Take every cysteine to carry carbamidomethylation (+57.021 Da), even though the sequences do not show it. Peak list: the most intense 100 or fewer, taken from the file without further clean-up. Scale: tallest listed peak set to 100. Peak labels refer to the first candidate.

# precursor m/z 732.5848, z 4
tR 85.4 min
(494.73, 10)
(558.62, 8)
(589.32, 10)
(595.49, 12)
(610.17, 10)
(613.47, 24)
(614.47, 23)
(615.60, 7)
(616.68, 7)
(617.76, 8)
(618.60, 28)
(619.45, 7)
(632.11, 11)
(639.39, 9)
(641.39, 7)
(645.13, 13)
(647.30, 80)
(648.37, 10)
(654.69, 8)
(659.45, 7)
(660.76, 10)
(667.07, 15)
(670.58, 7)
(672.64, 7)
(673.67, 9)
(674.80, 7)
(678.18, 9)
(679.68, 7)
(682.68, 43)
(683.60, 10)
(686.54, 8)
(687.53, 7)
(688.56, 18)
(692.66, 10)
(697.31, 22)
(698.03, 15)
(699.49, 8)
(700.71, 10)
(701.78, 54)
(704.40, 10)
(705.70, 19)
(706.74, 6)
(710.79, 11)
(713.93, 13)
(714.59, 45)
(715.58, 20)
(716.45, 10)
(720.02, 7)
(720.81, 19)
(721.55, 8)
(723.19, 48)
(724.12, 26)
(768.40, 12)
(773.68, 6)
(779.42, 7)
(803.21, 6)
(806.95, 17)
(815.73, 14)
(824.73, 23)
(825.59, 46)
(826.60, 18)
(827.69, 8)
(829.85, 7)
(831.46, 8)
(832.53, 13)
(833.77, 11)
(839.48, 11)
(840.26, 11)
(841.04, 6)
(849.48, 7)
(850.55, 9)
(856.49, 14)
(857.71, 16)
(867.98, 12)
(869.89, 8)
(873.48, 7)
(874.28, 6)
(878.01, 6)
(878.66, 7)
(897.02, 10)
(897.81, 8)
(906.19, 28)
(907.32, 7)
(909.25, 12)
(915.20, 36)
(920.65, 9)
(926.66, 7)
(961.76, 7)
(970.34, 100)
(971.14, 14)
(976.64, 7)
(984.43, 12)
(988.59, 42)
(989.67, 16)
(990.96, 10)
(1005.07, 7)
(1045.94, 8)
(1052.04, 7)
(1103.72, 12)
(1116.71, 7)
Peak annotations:
* 639.39 = y(5)
* 768.40 = y(6)
* 825.59 = y(7)
* 988.59 = y(8)
* 915.20 = y(24)^3+
* 723.19 = b(14)^2+
* 906.19 = b(17)^2+
* 970.34 = b(18)^2+
* 647.30 = b(18)^3+
* 714.59 = b(14)-18^2+ or b(20)-18^3+
* 826.60 = y(7) isotope
* 989.67 = y(8) isotope
Match: SPPEISHGVVAHM(ox)SDSYQYGEEVTYK as its M+1 isotope [weak, 45%] / SPP(ox)EISHGVVAHMSDSYQ(deam)YGEEVTYK [very weak, 15%] / SP(ox)PEISHGVVAHMSDSYQ(deam)YGEEVTYK [very weak, 15%]

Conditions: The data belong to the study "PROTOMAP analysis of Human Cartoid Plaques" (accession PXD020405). Species: Homo sapiens. Sample conditions: material: carotid atherosclerotic plaque tissue; clinical group: carotid atherosclerosis; method: SDS-PAGE in-gel tryptic digest, label-free LC-MS/MS; fraction: gel band 1. Protein digestion was performed with trypsin. Spectra were acquired by CID fragmentation. Fragment masses are of low resolution, good to about 0.5 m/z.